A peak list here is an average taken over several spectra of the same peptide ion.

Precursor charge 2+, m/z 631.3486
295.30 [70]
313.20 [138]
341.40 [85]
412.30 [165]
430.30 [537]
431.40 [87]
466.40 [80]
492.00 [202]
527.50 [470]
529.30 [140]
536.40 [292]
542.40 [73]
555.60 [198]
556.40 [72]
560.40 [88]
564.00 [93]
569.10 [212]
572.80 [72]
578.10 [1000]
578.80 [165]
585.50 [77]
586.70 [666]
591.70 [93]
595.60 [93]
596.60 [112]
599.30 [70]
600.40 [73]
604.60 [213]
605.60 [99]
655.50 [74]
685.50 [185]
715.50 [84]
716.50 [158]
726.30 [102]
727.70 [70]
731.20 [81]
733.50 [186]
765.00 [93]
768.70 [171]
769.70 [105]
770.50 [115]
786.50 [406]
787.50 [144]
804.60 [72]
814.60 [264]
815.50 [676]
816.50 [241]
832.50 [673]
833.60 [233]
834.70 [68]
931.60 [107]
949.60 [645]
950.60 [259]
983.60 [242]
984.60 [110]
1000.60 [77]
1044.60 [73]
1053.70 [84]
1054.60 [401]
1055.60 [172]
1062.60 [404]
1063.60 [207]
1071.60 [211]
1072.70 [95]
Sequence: QAIYTRVPAATA
Estimated confidence: high, 99%
Not ruled out: none found
Modified residues: none
Calculated monoisotopic mass: 1260.6826 Da
Share of listed intensity explained: 59%
Bond coverage: 8 of 11
Taxon: Schizosaccharomyces pombe
Assigned peaks: 430.30 is y_5; 529.30 is y_6; 685.50 is y_7; 786.50 is y_8; 949.60 is y_9; 1062.60 is y_10; 313.20 is b_3; 733.50 is b_6; 832.50 is b_7; 1000.60 is b_9; 1071.60 is b_10; 412.30 is y_5-H2O; 931.60 is y_9-H2O; 1044.60 is y_10-H2O; 295.30 is b_3-H2O; 560.40 is b_5-NH3; 715.50 is b_6-H2O; 716.50 is b_6-NH3; 814.60 is b_7-H2O; 815.50 is b_7-NH3; 983.60 is b_9-NH3; 1053.70 is b_10-H2O; 1054.60 is b_10-NH3; 804.60 is a_7; 431.40 is y_5 M+1; 787.50 is y_8 M+1; 816.50 is b_7-NH3 M+1; 833.60 is b_7 M+1; 950.60 is y_9 M+1; 984.60 is b_9-NH3 M+1; 1055.60 is b_10-NH3 M+1; 1063.60 is y_10 M+1; 1072.70 is b_10 M+1

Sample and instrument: Source organism: Schizosaccharomyces pombe. The fragmentation method was CID. Fragment tolerance: 0.5 m/z.